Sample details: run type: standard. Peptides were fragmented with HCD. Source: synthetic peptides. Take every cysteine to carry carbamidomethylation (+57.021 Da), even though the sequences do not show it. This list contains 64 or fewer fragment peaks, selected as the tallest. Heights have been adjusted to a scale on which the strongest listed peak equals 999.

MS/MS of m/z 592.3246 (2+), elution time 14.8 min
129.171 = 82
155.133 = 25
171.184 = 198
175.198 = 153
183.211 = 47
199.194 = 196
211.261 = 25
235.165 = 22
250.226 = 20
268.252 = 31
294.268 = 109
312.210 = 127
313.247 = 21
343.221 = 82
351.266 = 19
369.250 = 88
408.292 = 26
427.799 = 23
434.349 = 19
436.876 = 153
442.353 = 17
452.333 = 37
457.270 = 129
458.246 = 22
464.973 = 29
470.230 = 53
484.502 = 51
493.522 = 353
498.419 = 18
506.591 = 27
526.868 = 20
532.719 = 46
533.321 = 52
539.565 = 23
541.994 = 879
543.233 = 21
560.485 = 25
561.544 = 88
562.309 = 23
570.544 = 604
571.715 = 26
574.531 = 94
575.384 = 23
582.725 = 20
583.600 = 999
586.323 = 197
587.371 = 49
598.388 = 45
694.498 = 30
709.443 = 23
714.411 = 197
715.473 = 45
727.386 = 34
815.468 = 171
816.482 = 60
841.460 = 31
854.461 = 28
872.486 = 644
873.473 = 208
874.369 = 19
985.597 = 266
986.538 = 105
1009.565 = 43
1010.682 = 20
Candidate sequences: {"TPLGTKENPAR": "low, 60%"}
Measured neutral mass: 1182.635 Da
Ions assigned: 727.386 (b7) | 854.461 (y8-H2O)